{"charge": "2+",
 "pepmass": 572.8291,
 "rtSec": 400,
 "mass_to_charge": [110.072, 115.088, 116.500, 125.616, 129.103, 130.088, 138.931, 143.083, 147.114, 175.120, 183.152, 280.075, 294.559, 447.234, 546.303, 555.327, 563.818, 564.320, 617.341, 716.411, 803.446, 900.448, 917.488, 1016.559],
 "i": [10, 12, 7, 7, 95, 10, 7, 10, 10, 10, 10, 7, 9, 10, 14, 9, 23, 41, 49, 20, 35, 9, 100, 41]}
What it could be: {"KVNSVAVNASR": "confident"}
Mods: none; Formula: C47H85N17O16; Mass error: +6.7 ppm; Matched intensity: 58%; Cleavages seen: 8 of 10; Observed mass: 1143.644 Da
Ions assigned:
y(1) 175.12
y(4) 447.23
y(5) 546.30
y(6) 617.34
y(7) 716.41
y(8) 803.45
y(9) 917.49
y(10) 1016.56
parent-NH3^2+ 564.32

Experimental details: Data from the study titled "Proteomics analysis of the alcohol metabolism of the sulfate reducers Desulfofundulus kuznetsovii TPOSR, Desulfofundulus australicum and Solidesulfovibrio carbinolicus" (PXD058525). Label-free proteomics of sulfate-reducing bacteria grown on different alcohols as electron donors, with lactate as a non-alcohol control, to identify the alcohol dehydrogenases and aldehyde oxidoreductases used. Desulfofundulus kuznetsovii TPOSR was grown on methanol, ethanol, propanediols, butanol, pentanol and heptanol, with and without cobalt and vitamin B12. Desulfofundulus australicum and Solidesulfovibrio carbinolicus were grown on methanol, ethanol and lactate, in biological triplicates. Sample conditions: material: cells; genotype: wild type; treatment: electron donor: ethanol; dose: 20 mM; medium: sulfate basal medium with cobalt and vitamin B12; time: mid-exponential phase. The proteins were cleaved with trypsin. These are HCD spectra acquired on Orbitrap Exploris 480.